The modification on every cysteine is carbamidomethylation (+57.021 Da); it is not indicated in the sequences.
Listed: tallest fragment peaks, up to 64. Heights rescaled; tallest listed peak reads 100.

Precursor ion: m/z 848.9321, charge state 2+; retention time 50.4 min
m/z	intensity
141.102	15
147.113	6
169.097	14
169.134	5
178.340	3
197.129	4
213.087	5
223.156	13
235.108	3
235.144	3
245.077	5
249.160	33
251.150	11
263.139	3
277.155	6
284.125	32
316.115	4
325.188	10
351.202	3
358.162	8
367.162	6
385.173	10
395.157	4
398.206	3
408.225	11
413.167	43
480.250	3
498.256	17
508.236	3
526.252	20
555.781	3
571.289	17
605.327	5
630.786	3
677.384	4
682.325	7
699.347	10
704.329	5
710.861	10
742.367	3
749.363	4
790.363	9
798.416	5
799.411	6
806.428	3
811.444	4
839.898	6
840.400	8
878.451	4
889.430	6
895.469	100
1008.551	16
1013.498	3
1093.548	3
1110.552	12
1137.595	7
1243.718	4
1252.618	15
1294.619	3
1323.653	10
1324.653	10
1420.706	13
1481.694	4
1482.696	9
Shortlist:
1) YIPADELPVQYGGFK | 0.99
PTMs: none
Calculated monoisotopic mass: 1695.8508 Da
Bonds covered: 12 of 14
Order not fixed by the main ion series: Y1-I2, G13-F14
Peak assignments:
141.102	15	int PA-CO
147.113	6	y1
169.097	14	int PA
169.134	5	int PV-CO
178.340	3	?
197.129	4	int PV
213.087	5	?
223.156	13	?
235.108	3	?
235.144	3	?
245.077	5	int DE
249.160	33	a2
251.150	11	?
263.139	3	?
277.155	6	b2
284.125	32	int PAD
316.115	4	int ADE
325.188	10	int PVQ
351.202	3	y3
358.162	8	int DEL
367.162	6	?
385.173	10	?
395.157	4	?
398.206	3	?
408.225	11	y4
413.167	43	int PADE
480.250	3	?
498.256	17	?
508.236	3	?
526.252	20	int PADEL
555.781	3	?
571.289	17	y5
605.327	5	?
630.786	3	?
677.384	4	?
682.325	7	y6-NH3
699.347	10	y6
704.329	5	?
710.861	10	y13^2+
742.367	3	?
749.363	4	?
790.363	9	?
798.416	5	y7
799.411	6	?
806.428	3	?
811.444	4	?
839.898	6	?
840.400	8	?
878.451	4	y8-NH3
889.430	6	?
895.469	100	y8
1008.551	16	y9
1013.498	3	?
1093.548	3	?
1110.552	12	?
1137.595	7	y10
1243.718	4	?
1252.618	15	y11
1294.619	3	?
1323.653	10	y12
1324.653	10	y12 M+1
1420.706	13	y13
1481.694	4	?
1482.696	9	?

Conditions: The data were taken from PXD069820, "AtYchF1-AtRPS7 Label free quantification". The sample was obtained from Arabidopsis thaliana. Total protein from 11-day-old whole seedlings, chloroform-methanol precipitation, urea lysis, DTT/iodoacetamide, overnight tryptic digestion, C18 desalting; label-free LC-MS/MS on an Orbitrap Fusion Lumos. The sample: material: whole seedlings; time: 11 days old. Proteins were proteolysed with trypsin. The peptide ions were fragmented by HCD; the mass spectrometer was Orbitrap Fusion Lumos.